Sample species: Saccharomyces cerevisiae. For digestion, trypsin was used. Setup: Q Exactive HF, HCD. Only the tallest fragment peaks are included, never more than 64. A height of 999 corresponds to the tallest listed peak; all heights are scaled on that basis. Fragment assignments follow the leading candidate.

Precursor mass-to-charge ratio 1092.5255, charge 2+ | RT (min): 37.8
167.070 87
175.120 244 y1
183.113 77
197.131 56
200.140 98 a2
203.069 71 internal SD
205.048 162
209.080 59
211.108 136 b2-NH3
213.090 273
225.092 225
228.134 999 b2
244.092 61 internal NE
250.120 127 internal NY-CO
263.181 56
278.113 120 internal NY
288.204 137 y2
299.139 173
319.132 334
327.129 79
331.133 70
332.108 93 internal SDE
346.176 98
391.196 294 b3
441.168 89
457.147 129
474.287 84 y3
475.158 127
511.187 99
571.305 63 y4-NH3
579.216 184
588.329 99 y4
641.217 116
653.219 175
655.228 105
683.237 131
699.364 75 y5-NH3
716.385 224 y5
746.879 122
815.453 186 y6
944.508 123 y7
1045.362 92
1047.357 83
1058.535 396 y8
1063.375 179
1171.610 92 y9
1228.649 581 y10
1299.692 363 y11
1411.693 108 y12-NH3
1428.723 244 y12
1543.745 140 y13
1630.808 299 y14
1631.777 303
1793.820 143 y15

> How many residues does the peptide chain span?
A total of 18 residues.

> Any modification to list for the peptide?
Negative.

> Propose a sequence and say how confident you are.
LNYYSDEAGINEVQNWLR - 99%

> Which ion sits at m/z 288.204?
m/z 288.204: y2, the last 2 residues (LR), charge 1+.

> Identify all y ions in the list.
y1, y2, y3, y4, y5, y6, y7, y8, y9, y10, y11, y12, y13, y14 and y15.

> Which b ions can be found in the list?
b2 and b3.